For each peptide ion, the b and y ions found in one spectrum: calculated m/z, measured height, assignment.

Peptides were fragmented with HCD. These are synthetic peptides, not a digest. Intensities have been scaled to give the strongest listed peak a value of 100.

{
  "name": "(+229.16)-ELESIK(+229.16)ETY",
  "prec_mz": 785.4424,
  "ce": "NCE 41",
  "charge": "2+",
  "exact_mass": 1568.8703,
  "mz": [359.213, 688.371, 601.339, 472.297, 769.429, 801.456, 644.382, 579.860, 969.545, 882.513, 182.081, 1098.588, 1211.672],
  "intensity": [100, 71, 65, 40, 24, 21, 13, 10, 9, 7, 3, 3, 3],
  "assignment": ["b1+", "b4+", "b3+", "b2+", "y4+", "b5+", "b7++", "b6++", "y6+", "y5+", "y1+", "y7+", "y8+"]
}

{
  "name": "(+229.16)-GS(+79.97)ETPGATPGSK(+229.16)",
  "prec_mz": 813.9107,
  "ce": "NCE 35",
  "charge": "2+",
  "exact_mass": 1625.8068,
  "mz": [617.382, 943.541, 376.276, 718.430, 287.192, 1044.589, 463.308, 454.190, 520.329, 789.467, 583.233, 684.280, 846.488, 1173.631, 587.319],
  "intensity": [100, 67, 25, 24, 17, 11, 10, 9, 8, 8, 7, 7, 7, 6, 4],
  "assignment": ["y4+", "y8+", "y1+", "y5+", "b1+", "y9+", "y2+", "b2+", "y3+", "y6+", "b3+", "b4+", "y7+", "y10+", "y10++"]
}

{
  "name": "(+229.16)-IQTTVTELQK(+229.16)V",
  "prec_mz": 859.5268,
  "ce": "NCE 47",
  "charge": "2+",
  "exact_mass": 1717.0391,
  "mz": [343.254, 471.313, 673.408, 572.361, 475.344, 772.477, 873.524, 603.403, 1002.567, 716.487, 946.577, 845.529, 1115.651],
  "intensity": [100, 63, 44, 38, 28, 19, 17, 14, 14, 12, 8, 6, 4],
  "assignment": ["b1+", "b2+", "b4+", "b3+", "y2+", "b5+", "b6+", "y3+", "b7+", "y4+", "y6+", "y5+", "b8+"]
}

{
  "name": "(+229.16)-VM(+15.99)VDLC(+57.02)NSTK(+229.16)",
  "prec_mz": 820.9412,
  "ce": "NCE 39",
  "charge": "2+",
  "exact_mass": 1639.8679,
  "mz": [329.239, 376.276, 477.323, 951.513, 564.355, 678.398, 838.429, 476.274, 1066.540, 690.369, 1165.608, 575.342, 803.453, 963.484, 1077.527],
  "intensity": [100, 62, 27, 26, 22, 20, 20, 16, 13, 12, 7, 3, 3, 3, 1],
  "assignment": ["b1+", "y1+", "y2+", "y6+", "y3+", "y4+", "y5+", "b2+", "y7+", "b4+", "y8+", "b3+", "b5+", "b6+", "b7+"]
}

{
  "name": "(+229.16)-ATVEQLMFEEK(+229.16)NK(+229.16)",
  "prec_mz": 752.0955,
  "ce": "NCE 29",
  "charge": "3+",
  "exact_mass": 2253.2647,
  "mz": [488.813, 424.292, 301.207, 692.389, 977.540, 758.425, 812.960, 376.276, 626.869, 630.366, 490.319, 877.482, 871.509, 501.323, 882.984, 402.255, 553.335, 927.016, 748.931, 1002.549, 940.005, 1105.662, 847.577, 976.619, 1383.771, 1252.730, 1278.660, 1407.703],
  "intensity": [100, 95, 61, 59, 56, 54, 51, 50, 49, 46, 44, 42, 40, 37, 35, 32, 27, 24, 23, 22, 21, 16, 14, 13, 13, 11, 11, 8],
  "assignment": ["y4++", "y3++", "b1+", "y7++", "y12++", "b5+", "y9++", "y1+", "y6++", "b4+", "y2+", "y10++", "b6+", "b3+", "b11++", "b2+", "y5++", "y11++", "y8++", "b7+", "b12++", "y5+", "y3+", "y4+", "y7+", "y6+", "b9+", "b10+"]
}

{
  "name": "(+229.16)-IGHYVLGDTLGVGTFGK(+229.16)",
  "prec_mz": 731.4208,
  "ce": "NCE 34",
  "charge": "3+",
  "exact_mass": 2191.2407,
  "mz": [738.435, 678.380, 593.327, 433.297, 542.803, 400.237, 350.703, 580.366, 894.525, 456.779, 799.466, 537.335, 681.413, 700.398, 640.856, 837.503, 376.276, 485.290, 912.550, 649.869, 1084.599, 269.171, 1007.609, 756.425, 969.572, 1280.705, 290.686, 727.914, 1185.646, 1355.752, 1108.656, 1298.731, 343.254, 1223.683],
  "intensity": [100, 70, 62, 60, 60, 57, 46, 44, 42, 31, 29, 27, 27, 19, 18, 14, 13, 13, 13, 11, 7, 6, 6, 5, 5, 5, 4, 4, 4, 4, 3, 3, 2, 1],
  "assignment": ["y5+", "b11++", "b9++", "y2+", "b8++", "b5++", "b4++", "y3+", "y7+", "b6++", "b5+", "b3+", "y4+", "b4+", "y11++", "y6+", "y1+", "b7++", "b6+", "b10++", "b8+", "b3++", "y8+", "b13++", "b7+", "y11+", "y3++", "b12++", "b9+", "b11+", "y9+", "b10+", "b1+", "y10+"]
}

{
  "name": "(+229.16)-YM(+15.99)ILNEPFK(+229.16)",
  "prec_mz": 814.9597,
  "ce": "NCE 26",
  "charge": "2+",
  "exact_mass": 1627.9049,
  "mz": [620.397, 1009.523, 376.276, 863.482, 976.567, 393.234, 540.269, 653.353, 766.437, 1089.651, 749.440, 1236.686, 880.480],
  "intensity": [100, 44, 38, 27, 27, 24, 19, 19, 19, 15, 13, 12, 9],
  "assignment": ["y3+", "b6+", "y1+", "y5+", "y6+", "b1+", "b2+", "b3+", "b4+", "y7+", "y4+", "y8+", "b5+"]
}

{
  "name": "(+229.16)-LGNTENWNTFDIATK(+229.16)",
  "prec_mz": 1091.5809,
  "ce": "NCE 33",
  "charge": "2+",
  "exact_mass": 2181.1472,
  "mz": [376.276, 661.445, 477.323, 548.361, 343.254, 514.319, 744.409, 858.452, 400.276, 776.472, 615.366, 923.540, 1044.531, 1024.588, 1138.631, 1158.574, 1521.717, 1259.622, 1324.710, 1438.753],
  "intensity": [100, 91, 83, 83, 63, 31, 31, 29, 23, 20, 17, 14, 14, 11, 11, 11, 11, 6, 6, 3],
  "assignment": ["y1+", "y4+", "y2+", "y3+", "b1+", "b3+", "b5+", "b6+", "b2+", "y5+", "b4+", "y6+", "b7+", "y7+", "y8+", "b8+", "b11+", "b9+", "y9+", "y10+"]
}

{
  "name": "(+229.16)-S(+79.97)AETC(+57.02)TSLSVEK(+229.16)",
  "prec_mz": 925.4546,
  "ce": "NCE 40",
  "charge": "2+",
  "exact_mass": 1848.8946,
  "mz": [376.276, 505.318, 691.419, 604.387, 397.169, 891.535, 804.503, 992.583, 597.248, 1253.661, 1152.613],
  "intensity": [100, 58, 49, 26, 24, 17, 16, 12, 7, 7, 6],
  "assignment": ["y1+", "y2+", "y4+", "y3+", "b1+", "y6+", "y5+", "y7+", "b3+", "y9+", "y8+"]
}

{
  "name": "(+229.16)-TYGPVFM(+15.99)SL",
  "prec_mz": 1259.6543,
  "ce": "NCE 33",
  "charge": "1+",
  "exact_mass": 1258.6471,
  "mz": [747.424, 894.492, 551.303, 494.281, 331.218, 648.355, 709.359, 1041.528, 513.238, 366.169, 766.380, 1128.560, 219.134, 929.444],
  "intensity": [100, 78, 72, 70, 55, 14, 11, 10, 6, 5, 5, 4, 3, 3],
  "assignment": ["b5+", "b6+", "b3+", "b2+", "b1+", "b4+", "y6+", "b7+", "y4+", "y3+", "y7+", "b8+", "y2+", "y8+"]
}

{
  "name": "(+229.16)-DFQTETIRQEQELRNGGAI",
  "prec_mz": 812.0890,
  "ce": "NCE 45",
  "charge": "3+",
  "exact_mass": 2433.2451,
  "mz": [345.197, 620.324, 492.266, 850.414, 587.326, 721.372, 132.102, 700.410, 739.378, 951.462, 867.928, 957.511, 203.139, 1086.554, 803.407, 610.827, 829.453, 924.470, 1214.612, 1045.535, 857.448, 1064.546],
  "intensity": [100, 55, 47, 29, 25, 23, 22, 21, 16, 13, 11, 10, 9, 9, 8, 6, 6, 6, 6, 5, 3, 3],
  "assignment": ["b1+", "b3+", "b2+", "b5+", "y6+", "b4+", "y1+", "y7+", "b10++", "b6+", "b12++", "y9+", "y2+", "y10+", "b11++", "b8++", "y8+", "b13++", "y11+", "y18++", "y15++", "b7+"]
}

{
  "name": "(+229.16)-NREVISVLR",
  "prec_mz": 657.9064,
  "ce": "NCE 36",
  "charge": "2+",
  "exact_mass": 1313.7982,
  "mz": [175.119, 1140.694, 464.774, 500.314, 514.309, 570.851, 1027.610, 815.499, 686.456, 841.509, 288.203, 344.213, 421.258, 474.303, 486.303, 629.357, 928.541],
  "intensity": [100, 44, 22, 22, 22, 22, 22, 17, 11, 11, 6, 6, 6, 6, 6, 6, 6],
  "assignment": ["y1+", "b8+", "b6++", "b2+", "b7++", "b8++", "b7+", "y7+", "y6+", "b5+", "y2+", "b1+", "b5++", "y4+", "y8++", "b3+", "b6+"]
}

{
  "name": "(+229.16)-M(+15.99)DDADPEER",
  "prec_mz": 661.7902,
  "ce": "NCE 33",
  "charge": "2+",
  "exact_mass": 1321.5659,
  "mz": [530.257, 793.324, 304.162, 175.119, 716.321, 607.260, 1019.419, 831.348, 492.233, 377.206, 946.375],
  "intensity": [100, 35, 21, 10, 6, 5, 4, 3, 2, 1, 1],
  "assignment": ["y4+", "b5+", "y2+", "y1+", "y6+", "b3+", "b7+", "y7+", "b2+", "b1+", "y8+"]
}